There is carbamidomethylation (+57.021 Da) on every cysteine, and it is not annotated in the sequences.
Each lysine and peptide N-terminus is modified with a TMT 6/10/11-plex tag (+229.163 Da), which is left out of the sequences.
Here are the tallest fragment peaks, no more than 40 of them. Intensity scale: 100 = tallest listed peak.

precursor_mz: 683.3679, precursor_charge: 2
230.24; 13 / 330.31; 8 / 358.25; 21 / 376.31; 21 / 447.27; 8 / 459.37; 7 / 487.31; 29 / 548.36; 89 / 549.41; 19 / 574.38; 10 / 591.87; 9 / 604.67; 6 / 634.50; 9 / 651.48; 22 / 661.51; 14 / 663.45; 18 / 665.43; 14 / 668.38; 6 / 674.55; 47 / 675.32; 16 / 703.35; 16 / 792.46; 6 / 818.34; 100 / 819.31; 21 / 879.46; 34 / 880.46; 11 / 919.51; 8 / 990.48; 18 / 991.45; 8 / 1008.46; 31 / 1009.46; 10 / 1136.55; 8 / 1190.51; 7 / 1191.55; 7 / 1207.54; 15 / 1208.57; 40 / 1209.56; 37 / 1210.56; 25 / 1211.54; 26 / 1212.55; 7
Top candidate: QESEDTAK, probability 0.99
Molecular formula: C51[13C]8H98N12[15N]2O22
Error: +1.7 ppm
Matched intensity: 65%
Backbone bonds with an ion: 7 of 7
Source protein: Tyrosine-protein phosphatase non-receptor type 6 (PTPN6, P29350)
Residues: 234-241
Residues the ladder does not order: none
Peaks accounted for: 818.34 -> b5, 548.36 -> y3, 674.55 -> prec-H2O++, 879.46 -> y6, 1008.46 -> y7, 487.31 -> b2, 376.31 -> y1, 819.31 -> b5 isotope, 358.25 -> b1, 549.41 -> y3 isotope, 663.45 -> y4, 990.48 -> b7, 703.35 -> b4, 880.46 -> y6 isotope, 1009.46 -> y7 isotope, 574.38 -> b3, 447.27 -> y2, 919.51 -> b6, 330.31 -> a1, 459.37 -> a2, 792.46 -> y5

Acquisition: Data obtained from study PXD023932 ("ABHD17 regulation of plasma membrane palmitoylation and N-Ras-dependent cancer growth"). The specimen is from Homo sapiens. Sample conditions: strain: OCI-AML3; material: cells. Proteins were proteolysed with trypsin. Frag. method: CID. Fragment tolerance: 0.5 m/z.